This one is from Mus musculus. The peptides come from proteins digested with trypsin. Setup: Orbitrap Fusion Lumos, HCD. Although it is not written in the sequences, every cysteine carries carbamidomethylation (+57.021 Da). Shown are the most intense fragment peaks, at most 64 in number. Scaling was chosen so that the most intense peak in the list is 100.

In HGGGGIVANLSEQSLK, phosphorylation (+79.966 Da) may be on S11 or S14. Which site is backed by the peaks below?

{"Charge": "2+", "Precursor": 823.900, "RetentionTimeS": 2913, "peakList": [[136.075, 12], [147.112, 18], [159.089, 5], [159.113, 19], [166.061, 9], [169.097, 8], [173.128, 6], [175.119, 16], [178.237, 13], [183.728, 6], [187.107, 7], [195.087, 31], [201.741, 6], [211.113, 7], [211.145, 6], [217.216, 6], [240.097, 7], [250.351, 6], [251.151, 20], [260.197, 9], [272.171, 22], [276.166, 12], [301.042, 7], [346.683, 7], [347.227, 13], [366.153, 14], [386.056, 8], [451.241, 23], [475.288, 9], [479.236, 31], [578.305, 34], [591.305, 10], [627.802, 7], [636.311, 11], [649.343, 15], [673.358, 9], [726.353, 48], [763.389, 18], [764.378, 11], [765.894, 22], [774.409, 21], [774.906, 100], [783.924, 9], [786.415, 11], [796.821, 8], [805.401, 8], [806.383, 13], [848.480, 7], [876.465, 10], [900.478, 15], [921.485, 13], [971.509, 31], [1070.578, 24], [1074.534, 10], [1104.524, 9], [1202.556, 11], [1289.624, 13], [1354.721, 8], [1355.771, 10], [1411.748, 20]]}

The modification is located at S11, i.e. HGGGGIVANLS[Phospho]EQSLK. The ion evidence from y(3) at 347.227 and y(4) at 475.288 matches a modified S11 and not a modification on S14.

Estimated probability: 98%
Interpreted peaks:
- 147.112: y(1)
- 195.087: b(2)
- 260.197: y(2)
- 347.227: y(3)
- 366.153: b(5)
- 451.241: a(6)
- 475.288: y(4)
- 479.236: b(6)
- 578.305: b(7)
- 649.343: b(8)
- 673.358: y(6)-98
- 763.389: b(9)
- 774.906: prec-98^2+
- 876.465: b(10)
- 900.478: y(8)-98
- 971.509: y(9)-98
- 1070.578: y(10)-98
- 1074.534: b(12)-98
- 1289.624: b(14)-98
- 1354.721: y(14)-98
- 1411.748: y(15)-98